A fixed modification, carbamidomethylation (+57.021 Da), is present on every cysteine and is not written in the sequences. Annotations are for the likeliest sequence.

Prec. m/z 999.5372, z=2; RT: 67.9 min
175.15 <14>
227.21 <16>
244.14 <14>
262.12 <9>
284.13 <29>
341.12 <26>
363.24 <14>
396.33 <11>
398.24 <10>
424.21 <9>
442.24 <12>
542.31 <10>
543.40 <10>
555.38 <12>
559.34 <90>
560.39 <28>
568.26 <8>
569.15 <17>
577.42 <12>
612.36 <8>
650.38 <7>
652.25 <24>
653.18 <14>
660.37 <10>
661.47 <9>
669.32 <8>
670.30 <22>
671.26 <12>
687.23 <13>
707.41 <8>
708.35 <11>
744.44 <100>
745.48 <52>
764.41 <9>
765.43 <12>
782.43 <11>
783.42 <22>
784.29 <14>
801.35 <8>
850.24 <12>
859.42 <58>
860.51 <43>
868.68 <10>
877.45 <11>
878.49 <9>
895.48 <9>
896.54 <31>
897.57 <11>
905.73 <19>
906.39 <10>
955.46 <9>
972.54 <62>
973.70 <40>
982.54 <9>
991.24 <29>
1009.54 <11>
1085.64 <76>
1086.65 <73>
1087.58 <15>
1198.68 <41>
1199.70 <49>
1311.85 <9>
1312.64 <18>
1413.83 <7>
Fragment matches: y1 175.15 | y2 262.12 | y3 363.24 | y5 559.34 | y7 744.44 | y8 859.42 | y9 972.54 | y10 1085.64 | y11 1198.68 | y12 1311.85 | y17 2+ 905.73 | b7 687.23 | y2-H2O 244.14 | y5-NH3 542.31 | b6-H2O 568.26 | b6-NH3 569.15 | b8-H2O 782.43 | b8-NH3 783.42 | b9-H2O 895.48 | b10-NH3 1009.54 | b7-NH3 or y6-NH3 670.30 | y5 isotope 560.39 | y7 isotope 745.48 | b8-NH3 isotope 784.29 | y9 isotope 973.70
Candidates, best first: {"GMGPENTLILIDGKPVTSR": 0.99}
Formula: C86H148N24O28S; Precursor mass error: -0.9 ppm; Bonds covered: 11 of 18; Measured neutral mass: 1997.060 Da

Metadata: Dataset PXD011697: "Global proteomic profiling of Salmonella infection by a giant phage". Biological source: Salmonella phage SPN3US. Experimental condition: material: cells; medium: M9CA medium with glucose. Protein digestion was performed with trypsin. MS instrument: Orbitrap Fusion Lumos. Fragment tolerance: 0.5 m/z.